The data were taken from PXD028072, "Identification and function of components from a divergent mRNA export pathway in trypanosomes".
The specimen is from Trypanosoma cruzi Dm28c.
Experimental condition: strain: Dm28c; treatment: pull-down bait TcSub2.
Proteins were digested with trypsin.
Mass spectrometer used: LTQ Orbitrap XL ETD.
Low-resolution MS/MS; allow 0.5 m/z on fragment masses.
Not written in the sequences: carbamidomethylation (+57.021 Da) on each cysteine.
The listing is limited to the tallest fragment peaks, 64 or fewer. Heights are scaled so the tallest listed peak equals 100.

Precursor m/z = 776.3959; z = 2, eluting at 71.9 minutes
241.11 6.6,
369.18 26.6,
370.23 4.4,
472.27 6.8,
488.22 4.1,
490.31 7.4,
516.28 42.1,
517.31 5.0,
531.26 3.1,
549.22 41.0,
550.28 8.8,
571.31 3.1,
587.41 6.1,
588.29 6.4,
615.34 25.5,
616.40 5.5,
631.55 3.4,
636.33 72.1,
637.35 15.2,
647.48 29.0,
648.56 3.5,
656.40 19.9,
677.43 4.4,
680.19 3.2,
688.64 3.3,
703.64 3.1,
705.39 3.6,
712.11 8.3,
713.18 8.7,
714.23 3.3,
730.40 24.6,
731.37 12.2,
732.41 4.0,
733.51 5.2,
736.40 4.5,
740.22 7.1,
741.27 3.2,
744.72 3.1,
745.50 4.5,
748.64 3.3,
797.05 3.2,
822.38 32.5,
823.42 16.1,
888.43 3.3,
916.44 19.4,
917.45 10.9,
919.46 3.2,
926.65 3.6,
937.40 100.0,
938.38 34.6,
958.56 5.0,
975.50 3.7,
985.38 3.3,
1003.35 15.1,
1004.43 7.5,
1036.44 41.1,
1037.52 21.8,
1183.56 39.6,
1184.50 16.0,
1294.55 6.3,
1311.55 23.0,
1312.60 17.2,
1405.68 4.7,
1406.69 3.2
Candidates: {"[Delta:H(2)C(2)]-TIQFVDWSPTGFK": "high"}
Mass error: +0.2 ppm | Measured neutral mass: 1550.777 Da
Annotation:
241.11 6.6 "b2",
369.18 26.6 "b3",
370.23 4.4 "b3+i",
472.27 6.8 "?",
488.22 4.1 "a4",
490.31 7.4 "?",
516.28 42.1 "b4",
517.31 5.0 "b4+i",
531.26 3.1 "y5-H2O",
549.22 41.0 "y5",
550.28 8.8 "y5+i",
571.31 3.1 "?",
587.41 6.1 "a5",
588.29 6.4 "?",
615.34 25.5 "b5",
616.40 5.5 "b5+i",
631.55 3.4 "?",
636.33 72.1 "y6",
637.35 15.2 "y6+i",
647.48 29.0 "y11-H2O^2",
648.56 3.5 "?",
656.40 19.9 "y11^2",
677.43 4.4 "?",
680.19 3.2 "?",
688.64 3.3 "?",
703.64 3.1 "?",
705.39 3.6 "?",
712.11 8.3 "?",
713.18 8.7 "y12^2 or b6-NH3",
714.23 3.3 "?",
730.40 24.6 "b6",
731.37 12.2 "b6+i",
732.41 4.0 "?",
733.51 5.2 "?",
736.40 4.5 "?",
740.22 7.1 "?",
741.27 3.2 "?",
744.72 3.1 "?",
745.50 4.5 "?",
748.64 3.3 "?",
797.05 3.2 "?",
822.38 32.5 "y7",
823.42 16.1 "y7+i",
888.43 3.3 "a7",
916.44 19.4 "b7",
917.45 10.9 "b7+i",
919.46 3.2 "y8-H2O",
926.65 3.6 "?",
937.40 100.0 "y8",
938.38 34.6 "y8+i",
958.56 5.0 "?",
975.50 3.7 "a8",
985.38 3.3 "b8-H2O",
1003.35 15.1 "b8",
1004.43 7.5 "b8+i",
1036.44 41.1 "y9",
1037.52 21.8 "y9+i",
1183.56 39.6 "y10",
1184.50 16.0 "?",
1294.55 6.3 "y11-NH3",
1311.55 23.0 "y11",
1312.60 17.2 "y11+i",
1405.68 4.7 "b12",
1406.69 3.2 "?"